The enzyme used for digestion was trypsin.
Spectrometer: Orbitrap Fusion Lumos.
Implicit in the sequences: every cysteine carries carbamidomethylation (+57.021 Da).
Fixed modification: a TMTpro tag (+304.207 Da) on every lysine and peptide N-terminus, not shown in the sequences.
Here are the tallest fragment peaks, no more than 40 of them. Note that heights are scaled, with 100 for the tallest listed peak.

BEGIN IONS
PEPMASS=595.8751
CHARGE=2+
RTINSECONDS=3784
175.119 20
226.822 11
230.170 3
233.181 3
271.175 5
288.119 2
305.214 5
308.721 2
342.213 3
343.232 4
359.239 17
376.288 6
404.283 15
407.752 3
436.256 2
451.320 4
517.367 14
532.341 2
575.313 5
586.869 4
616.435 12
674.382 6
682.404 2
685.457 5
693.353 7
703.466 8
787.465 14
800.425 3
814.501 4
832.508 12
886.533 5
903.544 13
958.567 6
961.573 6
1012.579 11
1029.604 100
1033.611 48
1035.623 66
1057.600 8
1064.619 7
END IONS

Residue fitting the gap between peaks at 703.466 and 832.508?
For a gap of 129.042, the match is glutamate (E), with residue mass 129.043.

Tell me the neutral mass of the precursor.
The neutral mass is 1189.736 Da, from (m/z − 1.00728) × 2.

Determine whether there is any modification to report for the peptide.
No, none.

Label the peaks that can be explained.
175.12 -> y1 | 359.24 -> y3 | 404.28 -> b1 | 787.47 -> y7 | 517.37 -> b2 | 903.54 -> b6 | 832.51 -> b5 | 616.44 -> b3 | 703.47 -> b4 | 674.38 -> y6 | 376.29 -> a1 | 685.46 -> b4-H2O | 305.21 -> whole tag | 575.31 -> y5 | 271.18 -> y2-NH3 | 586.87 -> precursor-H2O^2 | 814.50 -> b5-H2O | 342.21 -> y3-NH3 | 288.12 -> int(SEA)

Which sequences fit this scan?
{"VIVSEALR": "99%"}

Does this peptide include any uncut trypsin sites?
No, none.

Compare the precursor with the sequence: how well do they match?
Error +0.1 ppm vs. calculated m/z 595.8750.